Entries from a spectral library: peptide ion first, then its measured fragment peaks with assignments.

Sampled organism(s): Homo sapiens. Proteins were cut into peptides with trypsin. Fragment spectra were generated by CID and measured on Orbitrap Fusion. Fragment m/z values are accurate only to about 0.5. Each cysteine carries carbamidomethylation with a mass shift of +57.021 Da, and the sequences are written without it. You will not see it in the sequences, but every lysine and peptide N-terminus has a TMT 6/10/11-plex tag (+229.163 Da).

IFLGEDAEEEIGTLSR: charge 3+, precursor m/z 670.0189
261.91 <35%> [y2] 375.20 <35%> [y3] 376.22 <21%> 476.27 <41%> [y4]
515.34 <24%> [y5-H2O] 533.21 <79%> [y5] 534.19 <22%> [y5 iso1] 552.54 <24%> [y10^2 or b8^2]
603.21 <20%> [b3] 604.23 <28%> 606.28 <20%> 617.14 <40%> [b9^2]
621.40 <24%> 628.58 <23%> 646.39 <44%> [y6] 652.05 <39%>
654.35 <20%> 658.13 <45%> 660.83 <38%> 661.61 <41%>
664.01 <47%> [precursor-H2O^3] 681.82 <60%> [b10^2] 682.94 <20%> 724.39 <20%>
729.64 <23%> 738.23 <75%> [b11^2] 739.07 <46%> 766.83 <71%> [b12^2]
808.00 <28%> 808.84 <21%> 817.35 <48%> [b13^2] 865.00 <100%> [b14-H2O^2]
873.67 <28%> [b14^2] 874.38 <23%> 917.36 <53%> [b15^2] 918.09 <27%>
975.47 <21%> [b7] 1033.35 <24%> [y9] 1104.48 <29%> [y10 or b8] 1363.29 <21%>
Confidence in the match: secure

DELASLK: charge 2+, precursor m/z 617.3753
230.14 <34%> 345.17 <63%> [b1] 376.23 <83%> [y1] 397.13 <22%>
401.36 <23%> 406.34 <30%> 453.73 <21%> 463.08 <25%>
474.18 <84%> [b2] 489.26 <35%> [y2] 525.12 <30%> 526.56 <42%>
527.41 <21%> 534.16 <24%> 538.35 <22%> 572.85 <42%>
576.42 <100%> [y3] 584.10 <23%> 587.22 <79%> [b3] 599.24 <25%>
602.46 <24%> 608.38 <75%> [precursor-H2O^2] 611.37 <94%> 647.35 <75%> [y4]
648.32 <21%> [y4 iso1] 658.31 <60%> [b4] 700.48 <29%> 745.43 <42%> [b5]
760.48 <82%> [y5] 794.45 <39%> 798.43 <31%> 840.35 <26%> [b6-H2O]
858.59 <39%> 889.53 <49%> [y6] 926.37 <32%> 1004.57 <41%>
1076.61 <74%> 1077.55 <49%> 1078.58 <67%> 1079.55 <65%>
Confidence in the match: secure

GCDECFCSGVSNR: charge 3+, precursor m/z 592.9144
376.22 <53%> [y3] 378.58 <35%> 390.25 <25%> [y7^2] 426.26 <24%> [b5^2]
454.14 <27%> 455.10 <23%> 463.70 <23%> [y8^2] 499.67 <26%> [b6^2]
511.33 <26%> 532.23 <31%> [y5] 543.47 <32%> [y9^2] 556.27 <36%>
557.10 <42%> 561.10 <57%> 568.30 <23%> 579.80 <33%> [b7^2]
581.00 <29%> 586.99 <29%> [precursor-H2O^3] 617.90 <27%> 619.05 <44%>
620.01 <26%> 626.17 <23%> 642.62 <35%> 643.54 <24%>
645.21 <23%> 673.23 <38%> [b4-H2O] 687.22 <28%> 691.25 <26%> [b4]
696.70 <31%> 698.69 <32%> 701.19 <100%> [b10^2] 745.04 <28%>
760.07 <24%> 779.34 <30%> [y7] 798.02 <24%> 798.99 <27%>
851.26 <27%> [b5] 897.65 <31%> 926.31 <23%> [y8] 1022.41 <29%>
Confidence in the match: secure